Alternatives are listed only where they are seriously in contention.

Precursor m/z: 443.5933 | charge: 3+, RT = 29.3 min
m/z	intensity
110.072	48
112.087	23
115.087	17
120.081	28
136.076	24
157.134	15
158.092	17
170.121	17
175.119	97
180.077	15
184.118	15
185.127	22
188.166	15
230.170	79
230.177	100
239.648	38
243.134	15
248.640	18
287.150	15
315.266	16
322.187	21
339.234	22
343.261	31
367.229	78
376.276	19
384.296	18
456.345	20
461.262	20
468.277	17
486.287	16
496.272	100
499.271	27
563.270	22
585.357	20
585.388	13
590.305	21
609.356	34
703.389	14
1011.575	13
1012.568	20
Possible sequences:
- [+229.1629]-HELIEFRR - 98%
Molecular formula: C57[13C]4H98N17[15N]O15 | Calculated mass: 1327.7564 Da | Error: +1.3 ppm | Share of listed intensity explained: 58% | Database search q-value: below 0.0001 | Protein: Clathrin heavy chain 1 (CLTC, Q00610) | Position in protein: 1502-1509 | Taxon: Homo sapiens
Peaks accounted for: 175.119 y1, 239.648 y3++, 367.229 b1, 184.118 b1++, 496.272 b2, 248.640 b2++, 609.356 b3, 158.092 y1-NH3, 461.262 y3-NH3, 590.305 y4-NH3, 703.389 y5-NH3, 339.234 a1, 468.277 a2, 243.134 internal-EL, 110.072 Imm-H, 112.087 Imm-R-NH3, 120.081 Imm-F, 230.170 whole tag

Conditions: The sample was taken from Homo sapiens. Sample details: run type: fraction series; material: cells; fraction: 4. The digest was prepared with trypsin. Spectra from Q Exactive HF, fragmentation method HCD.